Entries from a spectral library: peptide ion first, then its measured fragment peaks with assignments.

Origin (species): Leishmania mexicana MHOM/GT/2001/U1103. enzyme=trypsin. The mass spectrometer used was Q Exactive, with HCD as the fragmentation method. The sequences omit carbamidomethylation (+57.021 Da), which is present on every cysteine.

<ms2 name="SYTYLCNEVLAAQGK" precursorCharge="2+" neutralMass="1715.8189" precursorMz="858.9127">
<peakList>
<peak mz="200.103" intensity="105" ion="AQ internal"/>
<peak mz="202.084" intensity="85"/>
<peak mz="204.134" intensity="248" ion="y2"/>
<peak mz="212.103" intensity="75"/>
<peak mz="219.113" intensity="77"/>
<peak mz="223.107" intensity="1000" ion="a2"/>
<peak mz="229.118" intensity="83" ion="EV internal"/>
<peak mz="237.123" intensity="375" ion="YT-CO internal"/>
<peak mz="244.093" intensity="117" ion="NE internal"/>
<peak mz="244.166" intensity="126"/>
<peak mz="247.108" intensity="82" ion="YT-H2O internal"/>
<peak mz="251.102" intensity="394" ion="b2"/>
<peak mz="265.118" intensity="246" ion="YT internal"/>
<peak mz="272.172" intensity="149"/>
<peak mz="274.122" intensity="105" ion="LC internal"/>
<peak mz="275.080" intensity="133" ion="CN internal"/>
<peak mz="306.144" intensity="86"/>
<peak mz="314.182" intensity="163" ion="y3-H2O"/>
<peak mz="315.165" intensity="250" ion="y3-NH3"/>
<peak mz="332.193" intensity="189" ion="y3"/>
<peak mz="334.140" intensity="603" ion="b3-H2O"/>
<peak mz="343.161" intensity="133" ion="NEV internal"/>
<peak mz="352.151" intensity="308" ion="b3"/>
<peak mz="403.230" intensity="381" ion="y4"/>
<peak mz="404.122" intensity="255" ion="CNE internal"/>
<peak mz="469.208" intensity="97"/>
<peak mz="474.268" intensity="392" ion="y5"/>
<peak mz="497.201" intensity="131" ion="b4-H2O"/>
<peak mz="503.187" intensity="152"/>
<peak mz="587.352" intensity="340" ion="y6"/>
<peak mz="611.323" intensity="84"/>
<peak mz="686.427" intensity="135" ion="y7"/>
<peak mz="687.311" intensity="80"/>
<peak mz="809.473" intensity="113"/>
<peak mz="817.404" intensity="82"/>
<peak mz="826.907" intensity="84"/>
<peak mz="929.519" intensity="115"/>
<peak mz="930.500" intensity="93"/>
<peak mz="1089.536" intensity="181" ion="y10"/>
<peak mz="1202.611" intensity="86" ion="y11"/>
</peakList>
</ms2>
Confidence: 0.90

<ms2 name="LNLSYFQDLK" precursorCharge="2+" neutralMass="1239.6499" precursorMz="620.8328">
<peakList>
<peak mz="183.113" intensity="604" ion="LS-H2O internal"/>
<peak mz="200.139" intensity="401" ion="a2"/>
<peak mz="201.123" intensity="123" ion="LS internal"/>
<peak mz="211.108" intensity="375" ion="b2-NH3"/>
<peak mz="223.108" intensity="152" ion="SY-CO internal"/>
<peak mz="228.134" intensity="1000" ion="b2"/>
<peak mz="244.093" intensity="159" ion="QD internal"/>
<peak mz="244.165" intensity="102"/>
<peak mz="251.103" intensity="122" ion="SY internal"/>
<peak mz="255.145" intensity="49"/>
<peak mz="260.197" intensity="312" ion="y2"/>
<peak mz="276.134" intensity="181" ion="FQ internal"/>
<peak mz="283.144" intensity="165" ion="YF-CO internal"/>
<peak mz="296.197" intensity="113"/>
<peak mz="297.156" intensity="105"/>
<peak mz="311.138" intensity="59" ion="YF internal"/>
<peak mz="341.218" intensity="188" ion="b3"/>
<peak mz="346.175" intensity="146"/>
<peak mz="357.175" intensity="47" ion="QDL internal"/>
<peak mz="374.134" intensity="111"/>
<peak mz="375.224" intensity="275" ion="y3"/>
<peak mz="391.161" intensity="436" ion="FQD internal"/>
<peak mz="393.215" intensity="50"/>
<peak mz="398.172" intensity="62" ion="SYF internal"/>
<peak mz="411.224" intensity="50" ion="b4-NH3"/>
<peak mz="412.184" intensity="92"/>
<peak mz="456.255" intensity="111"/>
<peak mz="485.274" intensity="147" ion="y4-H2O"/>
<peak mz="486.256" intensity="144" ion="y4-NH3"/>
<peak mz="503.283" intensity="146" ion="y4"/>
<peak mz="554.225" intensity="117" ion="YFQD internal"/>
<peak mz="555.356" intensity="83"/>
<peak mz="641.252" intensity="82"/>
<peak mz="650.351" intensity="336" ion="y5"/>
<peak mz="810.459" intensity="124"/>
<peak mz="813.408" intensity="220" ion="y6"/>
<peak mz="900.446" intensity="526" ion="y7"/>
<peak mz="909.543" intensity="101"/>
<peak mz="1013.539" intensity="187" ion="y8"/>
<peak mz="1127.574" intensity="55" ion="y9"/>
</peakList>
</ms2>
Confidence: 0.99

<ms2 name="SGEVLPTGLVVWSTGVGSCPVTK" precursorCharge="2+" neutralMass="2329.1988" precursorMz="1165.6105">
<peakList>
<peak mz="187.072" intensity="78" ion="GE internal"/>
<peak mz="199.108" intensity="80" ion="PT internal"/>
<peak mz="201.124" intensity="74" ion="VT internal"/>
<peak mz="229.118" intensity="129" ion="EV internal"/>
<peak mz="248.160" intensity="187" ion="y2"/>
<peak mz="256.093" intensity="76" ion="b3-H2O"/>
<peak mz="256.128" intensity="164" ion="PTG internal"/>
<peak mz="274.103" intensity="1000" ion="b3"/>
<peak mz="286.138" intensity="106" ion="GEV internal"/>
<peak mz="327.167" intensity="80"/>
<peak mz="341.218" intensity="253"/>
<peak mz="342.167" intensity="195"/>
<peak mz="345.177" intensity="163" ion="a4"/>
<peak mz="355.161" intensity="75" ion="b4-H2O"/>
<peak mz="369.213" intensity="390" ion="LPTG internal"/>
<peak mz="373.172" intensity="386" ion="b4"/>
<peak mz="387.189" intensity="112"/>
<peak mz="440.288" intensity="157"/>
<peak mz="441.235" intensity="138"/>
<peak mz="444.282" intensity="478" ion="y4"/>
<peak mz="458.260" intensity="81" ion="a5"/>
<peak mz="468.285" intensity="365" ion="PTGLV internal"/>
<peak mz="486.257" intensity="102" ion="b5"/>
<peak mz="539.355" intensity="72"/>
<peak mz="555.313" intensity="72"/>
<peak mz="567.351" intensity="209" ion="PTGLVV internal"/>
<peak mz="604.309" intensity="156" ion="y5"/>
<peak mz="691.344" intensity="103" ion="y6"/>
<peak mz="741.380" intensity="80" ion="b8"/>
<peak mz="748.364" intensity="354" ion="y7"/>
<peak mz="847.434" intensity="89" ion="y8"/>
<peak mz="904.456" intensity="213" ion="y9"/>
<peak mz="1005.503" intensity="262" ion="y10"/>
<peak mz="1092.538" intensity="313" ion="y11"/>
<peak mz="1278.613" intensity="349" ion="y12"/>
<peak mz="1311.718" intensity="86"/>
<peak mz="1377.683" intensity="193" ion="y13"/>
<peak mz="1476.752" intensity="120" ion="y14"/>
<peak mz="1844.953" intensity="200" ion="y18"/>
<peak mz="1845.959" intensity="292" ion="y18 13C"/>
</peakList>
</ms2>
Confidence: 0.99

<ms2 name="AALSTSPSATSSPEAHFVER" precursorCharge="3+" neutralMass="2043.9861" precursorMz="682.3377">
<peakList>
<peak mz="183.113" intensity="60"/>
<peak mz="185.092" intensity="207"/>
<peak mz="199.108" intensity="126"/>
<peak mz="201.123" intensity="162"/>
<peak mz="211.108" intensity="139"/>
<peak mz="224.103" intensity="72"/>
<peak mz="229.118" intensity="59"/>
<peak mz="235.119" intensity="56"/>
<peak mz="238.118" intensity="180" ion="PSA-H2O internal"/>
<peak mz="244.166" intensity="304"/>
<peak mz="246.127" intensity="83"/>
<peak mz="256.130" intensity="57" ion="PSA internal"/>
<peak mz="256.165" intensity="167" ion="b3"/>
<peak mz="329.145" intensity="69"/>
<peak mz="339.165" intensity="71"/>
<peak mz="341.218" intensity="1000"/>
<peak mz="342.205" intensity="83"/>
<peak mz="348.186" intensity="55"/>
<peak mz="447.267" intensity="63"/>
<peak mz="550.295" intensity="134" ion="y4"/>
<peak mz="654.333" intensity="55"/>
<peak mz="673.327" intensity="162"/>
<peak mz="687.357" intensity="217" ion="y5"/>
<peak mz="758.393" intensity="156" ion="y6"/>
<peak mz="848.416" intensity="212"/>
<peak mz="977.500" intensity="56"/>
<peak mz="978.500" intensity="72"/>
<peak mz="984.492" intensity="654" ion="y8"/>
<peak mz="988.515" intensity="57"/>
<peak mz="993.474" intensity="57"/>
<peak mz="994.470" intensity="80"/>
<peak mz="1067.451" intensity="75"/>
<peak mz="1071.530" intensity="334" ion="y9"/>
<peak mz="1091.527" intensity="153"/>
<peak mz="1158.548" intensity="323" ion="b13"/>
<peak mz="1166.536" intensity="73"/>
<peak mz="1259.601" intensity="251" ion="y11"/>
<peak mz="1260.589" intensity="83"/>
<peak mz="1330.625" intensity="74" ion="y12"/>
<peak mz="1417.678" intensity="157" ion="y13"/>
</peakList>
</ms2>
Confidence: 0.99

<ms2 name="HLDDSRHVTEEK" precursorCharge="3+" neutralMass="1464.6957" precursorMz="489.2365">
<peakList>
<peak mz="206.129" intensity="79"/>
<peak mz="223.155" intensity="1000" ion="a2"/>
<peak mz="227.113" intensity="72"/>
<peak mz="231.097" intensity="105" ion="TE internal"/>
<peak mz="237.135" intensity="99" ion="HV internal"/>
<peak mz="240.134" intensity="169"/>
<peak mz="244.140" intensity="87" ion="SR internal"/>
<peak mz="251.150" intensity="699" ion="b2"/>
<peak mz="258.145" intensity="554" ion="y2-H2O"/>
<peak mz="276.156" intensity="219" ion="y2"/>
<peak mz="348.166" intensity="166" ion="b3-H2O"/>
<peak mz="381.199" intensity="76" ion="SRH internal"/>
<peak mz="387.187" intensity="127" ion="y3-H2O"/>
<peak mz="431.202" intensity="108" ion="b7^2"/>
<peak mz="452.272" intensity="86"/>
<peak mz="474.194" intensity="125" ion="DDSR internal"/>
<peak mz="480.267" intensity="100" ion="SRHV internal"/>
<peak mz="481.204" intensity="296" ion="b4"/>
<peak mz="493.256" intensity="82" ion="y8^2"/>
<peak mz="506.247" intensity="125" ion="y4"/>
<peak mz="587.277" intensity="110"/>
<peak mz="611.251" intensity="106"/>
<peak mz="682.351" intensity="158"/>
<peak mz="707.311" intensity="70" ion="b6-NH3"/>
<peak mz="710.356" intensity="241"/>
<peak mz="724.339" intensity="218" ion="b6"/>
<peak mz="795.408" intensity="74"/>
<peak mz="811.398" intensity="169"/>
<peak mz="823.404" intensity="75"/>
<peak mz="839.395" intensity="133"/>
<peak mz="857.418" intensity="70"/>
<peak mz="861.404" intensity="76" ion="b7"/>
<peak mz="912.418" intensity="124"/>
<peak mz="940.411" intensity="161"/>
<peak mz="1025.499" intensity="143"/>
<peak mz="1041.456" intensity="94"/>
<peak mz="1053.495" intensity="142"/>
<peak mz="1069.452" intensity="73"/>
<peak mz="1154.545" intensity="92"/>
<peak mz="1182.535" intensity="97"/>
</peakList>
</ms2>
Confidence: 0.90